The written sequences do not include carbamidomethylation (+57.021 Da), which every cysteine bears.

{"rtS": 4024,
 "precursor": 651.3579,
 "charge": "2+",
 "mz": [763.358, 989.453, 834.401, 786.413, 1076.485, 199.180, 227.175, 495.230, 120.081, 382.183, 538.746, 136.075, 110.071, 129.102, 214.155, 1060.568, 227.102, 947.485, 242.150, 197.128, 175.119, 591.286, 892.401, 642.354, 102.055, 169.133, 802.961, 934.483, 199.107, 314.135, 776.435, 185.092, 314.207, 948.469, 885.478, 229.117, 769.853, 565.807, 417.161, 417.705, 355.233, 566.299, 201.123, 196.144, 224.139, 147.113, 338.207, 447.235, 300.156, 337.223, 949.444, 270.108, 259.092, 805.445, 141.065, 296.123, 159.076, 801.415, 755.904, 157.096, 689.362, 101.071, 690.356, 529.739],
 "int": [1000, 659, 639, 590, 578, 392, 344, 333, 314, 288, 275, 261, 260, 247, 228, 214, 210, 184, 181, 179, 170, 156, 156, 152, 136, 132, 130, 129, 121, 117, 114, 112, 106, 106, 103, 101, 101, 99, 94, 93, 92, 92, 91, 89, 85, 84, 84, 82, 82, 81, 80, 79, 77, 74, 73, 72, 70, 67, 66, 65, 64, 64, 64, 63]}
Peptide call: QIILPTEMQTK
Match confidence: fairly high, 90%
Modified residues: none; Molecular formula: C57H100N14O18S; Matched intensity: 22%; Order taken from the database: Q1-I2, P5-T10
What each peak is:
- 101.071: a(1)
- 102.055: immonium E
- 129.102: y(1)-H2O
- 147.113: y(1)
- 214.155: a(2)
- 224.139: b(2)-H2O
- 242.150: b(2)
- 337.223: b(3)-H2O
- 338.207: b(3)-NH3
- 355.233: b(3)
- 417.705: y(7)++
- 642.354: p-H2O++
- 834.401: y(7)
- 947.485: y(8)
- 1060.568: y(9)
Probable co-eluting peptide: LLSPEPCMLSR [z=2] - y(1) 175.119, b(2) 227.175, b(3) 314.207, y(6) 763.358, y(7) 892.401, y(8) 989.453, y(9) 1076.485

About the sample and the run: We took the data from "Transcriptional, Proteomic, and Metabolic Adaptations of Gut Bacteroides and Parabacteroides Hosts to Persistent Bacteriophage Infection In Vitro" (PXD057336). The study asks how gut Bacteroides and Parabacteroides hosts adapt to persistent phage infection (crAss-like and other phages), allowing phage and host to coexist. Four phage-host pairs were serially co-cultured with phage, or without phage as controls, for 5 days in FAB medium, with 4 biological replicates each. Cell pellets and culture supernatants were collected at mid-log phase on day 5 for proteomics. The enzyme used for digestion was trypsin. These are HCD spectra acquired on Orbitrap Exploris 480.